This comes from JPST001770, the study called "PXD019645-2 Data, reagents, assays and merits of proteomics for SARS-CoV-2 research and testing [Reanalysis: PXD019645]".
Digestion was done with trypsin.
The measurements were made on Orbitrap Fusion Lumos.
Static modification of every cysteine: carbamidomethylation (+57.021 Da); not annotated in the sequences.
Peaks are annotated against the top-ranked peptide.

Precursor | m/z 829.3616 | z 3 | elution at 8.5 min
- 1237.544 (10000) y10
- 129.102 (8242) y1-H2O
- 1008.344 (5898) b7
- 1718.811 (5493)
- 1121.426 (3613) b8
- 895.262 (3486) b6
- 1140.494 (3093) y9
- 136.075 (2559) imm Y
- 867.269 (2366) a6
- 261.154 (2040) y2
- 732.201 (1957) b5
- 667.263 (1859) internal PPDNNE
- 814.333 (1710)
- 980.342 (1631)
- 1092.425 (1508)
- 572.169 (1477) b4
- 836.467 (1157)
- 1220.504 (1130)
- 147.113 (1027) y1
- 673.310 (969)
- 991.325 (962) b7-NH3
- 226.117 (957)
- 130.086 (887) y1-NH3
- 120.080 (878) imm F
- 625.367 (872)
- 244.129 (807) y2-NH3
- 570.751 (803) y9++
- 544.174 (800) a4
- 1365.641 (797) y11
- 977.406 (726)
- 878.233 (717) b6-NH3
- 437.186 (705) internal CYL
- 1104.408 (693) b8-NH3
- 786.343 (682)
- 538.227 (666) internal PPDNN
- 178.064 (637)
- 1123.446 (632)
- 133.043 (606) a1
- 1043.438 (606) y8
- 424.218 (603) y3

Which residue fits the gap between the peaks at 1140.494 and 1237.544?
The spacing of 97.050 matches proline (P), whose residue mass is 97.053.

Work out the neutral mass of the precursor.
The value is 2485.063 Da, the product of (m/z − 1.00728) and 3.

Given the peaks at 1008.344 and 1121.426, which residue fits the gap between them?
The spacing of 113.082 matches leucine or isoleucine (L/I), whose residue mass is 113.084.

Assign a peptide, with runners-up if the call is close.
CCNHCYLIKPPDNNEFYNK (near certain)

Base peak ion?
m/z 1237.544 is identified as y10, representing the last 10 residues (PPDNNEFYNK), charge 1+.

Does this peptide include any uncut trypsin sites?
No site was missed.

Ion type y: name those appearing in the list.
y1, y2, y3, y8, y9, y10 and y11.